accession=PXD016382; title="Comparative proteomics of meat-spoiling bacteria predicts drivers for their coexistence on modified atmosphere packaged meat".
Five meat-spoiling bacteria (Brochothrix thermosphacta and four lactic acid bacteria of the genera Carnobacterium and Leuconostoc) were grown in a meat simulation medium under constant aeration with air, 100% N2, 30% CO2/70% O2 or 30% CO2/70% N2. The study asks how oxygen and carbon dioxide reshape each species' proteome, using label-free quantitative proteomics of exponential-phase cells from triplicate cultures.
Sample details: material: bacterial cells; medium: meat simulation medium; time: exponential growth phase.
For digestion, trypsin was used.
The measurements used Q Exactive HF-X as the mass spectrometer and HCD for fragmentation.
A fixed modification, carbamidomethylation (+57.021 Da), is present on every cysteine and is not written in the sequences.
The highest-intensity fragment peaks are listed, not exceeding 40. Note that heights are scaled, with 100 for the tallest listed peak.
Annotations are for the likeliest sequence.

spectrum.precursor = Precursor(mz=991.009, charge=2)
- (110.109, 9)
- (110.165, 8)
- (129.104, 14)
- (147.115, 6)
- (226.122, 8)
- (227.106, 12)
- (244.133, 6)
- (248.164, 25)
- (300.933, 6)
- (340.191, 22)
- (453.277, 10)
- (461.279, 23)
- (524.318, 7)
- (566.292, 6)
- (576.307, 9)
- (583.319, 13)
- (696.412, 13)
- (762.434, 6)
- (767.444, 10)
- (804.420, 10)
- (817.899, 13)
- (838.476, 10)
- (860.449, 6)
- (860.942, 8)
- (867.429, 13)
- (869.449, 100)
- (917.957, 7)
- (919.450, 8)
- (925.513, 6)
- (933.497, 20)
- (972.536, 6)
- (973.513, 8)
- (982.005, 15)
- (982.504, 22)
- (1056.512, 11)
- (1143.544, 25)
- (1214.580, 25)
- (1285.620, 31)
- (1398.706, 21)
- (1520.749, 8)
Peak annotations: 147.115 is y1 | 248.164 is y2 | 461.279 is y4 | 576.307 is y5 | 804.420 is y7 | 919.450 is y8 | 1056.512 is y9 | 1143.544 is y10 | 1214.580 is y11 | 1285.620 is y12 | 1398.706 is y13 | 869.449 is y16^2 | 933.497 is y17^2 | 244.133 is b2 | 583.319 is b5 | 767.444 is b7 | 838.476 is b8 | 925.513 is b9 | 1520.749 is b14 | 817.899 is b15^2 | 867.429 is b16^2 | 917.957 is b17^2 | 129.104 is y1-H2O | 860.449 is y16-H2O^2 | 860.942 is y16-NH3^2 | 226.122 is b2-H2O | 227.106 is b2-NH3 | 566.292 is b5-NH3 | 982.005 is precursor-H2O^2 | 982.504 is precursor-NH3^2 | 340.191 is PEI internal | 453.277 is PEIL internal | 524.318 is PEILA internal
Candidate peptides:
1. DKPEILAASHDEVDNVTK | very high
Modified residues: none; Chemical formula: C84H137N23O32; Explained intensity: 91%; Backbone bonds with an ion: 14 of 17; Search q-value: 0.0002; Protein's organism: Brochothrix thermosphacta; Order not shown by the fragments: P3-I5, E12-V13